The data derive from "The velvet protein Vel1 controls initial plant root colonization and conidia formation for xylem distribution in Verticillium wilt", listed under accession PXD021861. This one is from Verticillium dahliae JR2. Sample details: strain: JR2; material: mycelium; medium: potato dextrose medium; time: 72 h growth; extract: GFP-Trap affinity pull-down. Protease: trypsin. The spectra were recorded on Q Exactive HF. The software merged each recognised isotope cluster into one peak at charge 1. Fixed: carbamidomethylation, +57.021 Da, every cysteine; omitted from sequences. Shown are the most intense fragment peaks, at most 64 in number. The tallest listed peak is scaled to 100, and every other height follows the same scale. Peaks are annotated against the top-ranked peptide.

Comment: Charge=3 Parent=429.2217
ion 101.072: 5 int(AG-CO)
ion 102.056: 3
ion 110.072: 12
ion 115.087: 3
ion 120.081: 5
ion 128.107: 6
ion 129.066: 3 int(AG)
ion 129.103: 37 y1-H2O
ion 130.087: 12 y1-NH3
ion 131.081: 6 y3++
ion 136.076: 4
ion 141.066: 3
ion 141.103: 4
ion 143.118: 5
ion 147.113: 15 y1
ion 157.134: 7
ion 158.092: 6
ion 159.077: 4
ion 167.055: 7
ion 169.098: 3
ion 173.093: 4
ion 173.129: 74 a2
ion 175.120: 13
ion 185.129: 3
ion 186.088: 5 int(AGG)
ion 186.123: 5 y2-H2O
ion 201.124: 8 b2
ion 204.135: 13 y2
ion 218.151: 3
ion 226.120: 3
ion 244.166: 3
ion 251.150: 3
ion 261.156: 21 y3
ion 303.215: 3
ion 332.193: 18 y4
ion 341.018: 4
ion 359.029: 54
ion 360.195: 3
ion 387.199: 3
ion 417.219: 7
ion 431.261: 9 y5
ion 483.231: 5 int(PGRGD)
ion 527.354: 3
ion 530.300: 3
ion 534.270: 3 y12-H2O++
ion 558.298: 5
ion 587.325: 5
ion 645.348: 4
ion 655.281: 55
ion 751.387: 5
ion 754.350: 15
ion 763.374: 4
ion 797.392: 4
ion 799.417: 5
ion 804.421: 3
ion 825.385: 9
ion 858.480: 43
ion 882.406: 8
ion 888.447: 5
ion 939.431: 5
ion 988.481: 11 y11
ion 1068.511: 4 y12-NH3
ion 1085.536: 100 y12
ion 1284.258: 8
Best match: SIPGRGDGDVAGGK
Conf.: 0.99
Modifications: none; Molecular formula: C52H88N18O20; Calculated mass: 1284.6422 Da; Backbone bonds with an ion: 7 of 13; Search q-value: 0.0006; Measured neutral mass: 1284.643 Da; Stretches of unproven order: S1-I2, G4-D9